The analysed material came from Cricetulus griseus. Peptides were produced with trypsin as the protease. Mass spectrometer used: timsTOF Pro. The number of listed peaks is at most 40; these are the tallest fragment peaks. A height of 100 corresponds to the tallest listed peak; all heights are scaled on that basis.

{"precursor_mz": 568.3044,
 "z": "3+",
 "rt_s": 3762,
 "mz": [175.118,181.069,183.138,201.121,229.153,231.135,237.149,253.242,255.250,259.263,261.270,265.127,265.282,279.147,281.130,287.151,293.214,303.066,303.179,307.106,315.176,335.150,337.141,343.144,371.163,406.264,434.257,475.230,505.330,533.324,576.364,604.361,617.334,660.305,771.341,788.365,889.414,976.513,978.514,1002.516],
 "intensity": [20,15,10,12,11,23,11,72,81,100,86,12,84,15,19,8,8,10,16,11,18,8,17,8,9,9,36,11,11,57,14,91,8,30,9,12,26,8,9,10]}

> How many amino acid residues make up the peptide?
A total of 13 residues.

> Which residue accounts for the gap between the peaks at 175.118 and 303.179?
Observed difference: 128.061. Matching residue: glutamine (Q). Residue mass: 128.059.

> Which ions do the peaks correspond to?
y1+ +R at 175.12; y2+ +Q at 303.18; y4+ +GD at 475.23; y6+ +GQ at 660.31; y7+ +Q at 788.37; y8+ +T at 889.41; b1+ +[+304.2071]-E at 434.26; b2+ +V at 533.32; b3+ +A at 604.36; y7-NH3+ at 771.34; a1+ at 406.26; a2+ at 505.33; a3+ at 576.36

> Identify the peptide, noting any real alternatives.
[+304.2071]-EVAPITQGQGDQR
Estimated probability: 99%

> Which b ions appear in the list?
b1, b2 and b3.

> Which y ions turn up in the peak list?
y1, y2, y4, y6, y7 and y8.

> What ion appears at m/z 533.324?
Ion: b2+. m/z: 533.324. Corresponds to the first 2 residues (EV), charge 1+.